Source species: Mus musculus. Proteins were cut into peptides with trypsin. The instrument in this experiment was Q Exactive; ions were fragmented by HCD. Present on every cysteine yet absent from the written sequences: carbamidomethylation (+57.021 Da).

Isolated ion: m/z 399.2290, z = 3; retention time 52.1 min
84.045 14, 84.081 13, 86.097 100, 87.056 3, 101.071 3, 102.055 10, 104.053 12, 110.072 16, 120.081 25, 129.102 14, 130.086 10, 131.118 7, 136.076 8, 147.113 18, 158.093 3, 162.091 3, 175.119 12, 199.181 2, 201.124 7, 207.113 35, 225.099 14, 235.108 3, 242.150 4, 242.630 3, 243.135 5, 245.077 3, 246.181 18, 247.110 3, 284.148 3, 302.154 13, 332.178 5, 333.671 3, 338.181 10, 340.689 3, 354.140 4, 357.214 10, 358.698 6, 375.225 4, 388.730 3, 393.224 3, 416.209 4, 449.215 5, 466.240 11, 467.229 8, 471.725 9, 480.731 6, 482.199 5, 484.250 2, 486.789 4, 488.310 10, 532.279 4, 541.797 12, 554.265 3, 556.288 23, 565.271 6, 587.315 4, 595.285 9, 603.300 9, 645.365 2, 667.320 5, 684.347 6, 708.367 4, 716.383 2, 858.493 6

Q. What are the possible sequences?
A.
  LSHEQLLEVK (prob. 99%)

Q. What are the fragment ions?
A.
* 84.045 = imm E-H2O
* 84.081 = imm K-NH3
* 86.097 = imm L/I
* 101.071 = imm Q
* 102.055 = imm E
* 110.072 = imm H
* 129.102 = y1-H2O
* 130.086 = y1-NH3
* 147.113 = y1
* 201.124 = b2
* 225.099 = internal SH
* 242.150 = internal QL
* 243.135 = internal LE
* 246.181 = y2
* 338.181 = b3
* 354.140 = internal SHE
* 357.214 = y3-H2O
* 375.225 = y3
* 393.224 = prec-H2O 3+
* 449.215 = b4-H2O
* 467.229 = b4
* 482.199 = internal SHEQ
* 488.310 = y4
* 541.797 = y9 2+
* 595.285 = b5
* 708.367 = b6
* 858.493 = y7

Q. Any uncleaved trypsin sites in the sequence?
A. Zero missed sites.